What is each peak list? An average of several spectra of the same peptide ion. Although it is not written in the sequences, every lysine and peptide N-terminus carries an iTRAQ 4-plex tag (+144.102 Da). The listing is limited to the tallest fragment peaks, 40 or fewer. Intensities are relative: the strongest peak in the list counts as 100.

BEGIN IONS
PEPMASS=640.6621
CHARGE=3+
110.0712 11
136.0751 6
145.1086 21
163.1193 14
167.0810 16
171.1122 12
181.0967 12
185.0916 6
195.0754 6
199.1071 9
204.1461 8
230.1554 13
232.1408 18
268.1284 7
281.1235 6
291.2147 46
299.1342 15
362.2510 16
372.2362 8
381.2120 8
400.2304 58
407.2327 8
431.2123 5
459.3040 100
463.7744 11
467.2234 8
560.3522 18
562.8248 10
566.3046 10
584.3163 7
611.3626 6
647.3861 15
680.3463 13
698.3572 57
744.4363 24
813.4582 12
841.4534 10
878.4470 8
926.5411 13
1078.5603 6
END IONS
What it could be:
1. SPAPSNPTLS[+79.9663]PSTPAK (confidence 0.99)
Elemental formula: C75[13C]6H135N20[15N]2O29P | Protein: Myb-binding protein 1A (Mybbp1a, Q7TPV4) | Taxon: Mus musculus
Assigned peaks:
* 145.1086 = whole tag
* 167.0810 = internal PS-H2O
* 171.1122 = internal PT-CO
* 181.0967 = internal PT-H2O
* 185.0916 = internal PS
* 199.1071 = internal PT
* 204.1461 = a1
* 230.1554 = y3²⁺
* 232.1408 = b1
* 281.1235 = internal PSN-H2O
* 291.2147 = y1
* 299.1342 = internal PSN
* 362.2510 = y2
* 372.2362 = a3
* 400.2304 = b3
* 407.2327 = y7-H3PO4²⁺
* 459.3040 = y3
* 463.7744 = y8-H3PO4²⁺
* 467.2234 = internal PAPSN
* 560.3522 = y4
* 562.8248 = y10-H3PO4²⁺
* 566.3046 = b5-H2O
* 584.3163 = b5
* 647.3861 = y5
* 680.3463 = b6-H2O
* 698.3572 = b6
* 744.4363 = y6
* 813.4582 = y7-H3PO4
* 878.4470 = b8-H2O
* 926.5411 = y8-H3PO4
* 1078.5603 = b10-H3PO4

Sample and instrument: The sample is from Mus musculus. Fragmentation was carried out by HCD.